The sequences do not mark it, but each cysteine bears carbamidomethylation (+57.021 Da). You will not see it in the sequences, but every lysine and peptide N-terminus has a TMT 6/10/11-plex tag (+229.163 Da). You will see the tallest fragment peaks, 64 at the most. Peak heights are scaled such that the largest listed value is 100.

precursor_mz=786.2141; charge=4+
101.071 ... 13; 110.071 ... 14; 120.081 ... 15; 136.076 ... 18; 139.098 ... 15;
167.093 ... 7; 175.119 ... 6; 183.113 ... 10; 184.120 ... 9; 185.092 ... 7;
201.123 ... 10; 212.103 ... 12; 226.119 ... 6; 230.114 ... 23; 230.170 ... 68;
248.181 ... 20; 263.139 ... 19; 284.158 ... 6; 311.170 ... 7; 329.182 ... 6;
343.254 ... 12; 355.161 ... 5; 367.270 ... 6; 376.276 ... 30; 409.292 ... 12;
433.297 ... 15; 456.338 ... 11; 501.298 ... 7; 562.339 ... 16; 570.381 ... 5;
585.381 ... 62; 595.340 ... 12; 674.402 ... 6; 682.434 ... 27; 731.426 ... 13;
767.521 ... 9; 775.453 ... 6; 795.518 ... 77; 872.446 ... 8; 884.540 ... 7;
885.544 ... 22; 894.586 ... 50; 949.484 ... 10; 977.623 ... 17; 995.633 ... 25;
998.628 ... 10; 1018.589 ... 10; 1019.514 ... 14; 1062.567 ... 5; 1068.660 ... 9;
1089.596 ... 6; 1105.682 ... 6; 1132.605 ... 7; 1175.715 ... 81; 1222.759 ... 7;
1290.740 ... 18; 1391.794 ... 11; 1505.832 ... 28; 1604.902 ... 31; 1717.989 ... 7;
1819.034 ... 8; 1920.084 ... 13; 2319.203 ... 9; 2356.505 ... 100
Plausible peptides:
#1 LLEPLVTQVTTLVNTN[+0.9840]SKGPSNK	98%
Modifications: deamidation on N16; Monoisotopic mass: 3140.8265 Da; Error: +0.2 ppm; Bond coverage: 18 of 22; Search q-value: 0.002; Protein: Catenin alpha-1 (CTNNA1, P35221); Measured neutral mass: 3140.827 Da; Residues whose order the peaks leave open: Q8-V9, S17-K18, P20-N22
Labelled peaks:
101.07 Q immonium
183.11 VT-18 internal
185.09 PS internal
201.12 VT internal
212.10 TQ-18 internal
230.11 TQ internal
230.17 whole tag
311.17 VTQ-18 internal
329.18 VTQ internal
343.25 b1
376.28 y1
456.34 b2
585.38 b3
674.40 y4
682.43 b4
731.43 y5
767.52 a5
795.52 b5
894.59 b6
977.62 b7-18
995.63 b7
1105.68 b8-18
1175.72 y7
1222.76 b9
1290.74 y8
1391.79 y9
1505.83 y10
1604.90 y11
1717.99 y12
1819.03 y13
1920.08 y14

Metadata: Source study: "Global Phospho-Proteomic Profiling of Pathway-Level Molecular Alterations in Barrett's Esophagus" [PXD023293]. The origin of the sample is Homo sapiens. Conditions of this sample: material: esophageal biopsy; multiplexed: Barrett's esophagus, paired adjacent normal and non-Barrett's control biopsies. Protease for the digest: trypsin. Mass spectrometer: Q Exactive HF-X. Fragments with a clear isotope pattern were recalculated as singly charged ions.